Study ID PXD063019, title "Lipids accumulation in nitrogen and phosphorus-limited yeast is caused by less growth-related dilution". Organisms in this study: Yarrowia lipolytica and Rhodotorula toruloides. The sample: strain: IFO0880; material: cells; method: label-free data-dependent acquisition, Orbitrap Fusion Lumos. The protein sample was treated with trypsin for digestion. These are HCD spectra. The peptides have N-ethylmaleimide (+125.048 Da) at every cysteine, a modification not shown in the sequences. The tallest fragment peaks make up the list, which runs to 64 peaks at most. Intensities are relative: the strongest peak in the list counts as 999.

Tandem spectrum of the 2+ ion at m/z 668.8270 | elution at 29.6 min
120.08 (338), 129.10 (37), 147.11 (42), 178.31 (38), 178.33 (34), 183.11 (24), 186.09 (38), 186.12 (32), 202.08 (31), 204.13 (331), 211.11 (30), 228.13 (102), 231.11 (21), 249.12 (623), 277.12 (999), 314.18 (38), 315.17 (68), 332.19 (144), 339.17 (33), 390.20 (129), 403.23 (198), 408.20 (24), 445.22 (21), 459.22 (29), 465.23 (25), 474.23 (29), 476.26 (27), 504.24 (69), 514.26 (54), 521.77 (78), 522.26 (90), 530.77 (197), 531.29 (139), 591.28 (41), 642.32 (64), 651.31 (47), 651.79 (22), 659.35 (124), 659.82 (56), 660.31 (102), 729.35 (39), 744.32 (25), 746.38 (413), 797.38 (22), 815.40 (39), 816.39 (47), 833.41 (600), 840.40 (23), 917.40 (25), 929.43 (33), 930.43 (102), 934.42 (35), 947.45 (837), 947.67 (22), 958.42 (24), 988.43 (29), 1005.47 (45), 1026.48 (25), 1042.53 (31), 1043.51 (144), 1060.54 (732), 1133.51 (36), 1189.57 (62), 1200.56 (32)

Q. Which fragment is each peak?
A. 147.11 is y1 +K, 204.13 is y2 +G, 332.19 is y3 +Q, 403.23 is y4 +A, 531.29 is y5 +Q, 659.35 is y6 +Q, 746.38 is y7 +S, 833.41 is y8 +S, 947.45 is y9 +N, 474.23 is y9^2+, 1060.54 is y10 +L, 530.77 is y10^2+, 1189.57 is y11 +E, 277.12 is b2 +FE, 390.20 is b3 +L, 504.24 is b4 +N, 591.28 is b5 +S, 934.42 is b8 +SQQ, 1005.47 is b9 +A, 129.10 is y1-18, 186.12 is y2-18, 314.18 is y3-18, 315.17 is y3-17, 514.26 is y5-17, 642.32 is y6-17, 729.35 is y7-17, 815.40 is y8-18, 816.39 is y8-17, 408.20 is y8-18^2+, 929.43 is y9-18, 930.43 is y9-17, 465.23 is y9-18^2+, 1042.53 is y10-18, 1043.51 is y10-17, 521.77 is y10-18^2+, 522.26 is y10-17^2+, 917.40 is b8-17, 988.43 is b9-17, 249.12 is a2, 659.82 is precursor-18^2+, 660.31 is precursor-17^2+, 202.08 is int(NS), 228.13 is int(LN), 120.08 is imm F

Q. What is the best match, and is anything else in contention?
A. FELNSSQQAQGK
Confidence: secure, 99%

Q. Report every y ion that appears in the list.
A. y1, y2, y3, y4, y5, y6, y7, y8, y9, y10 and y11.

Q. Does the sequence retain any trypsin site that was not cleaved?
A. Missed sites: 0.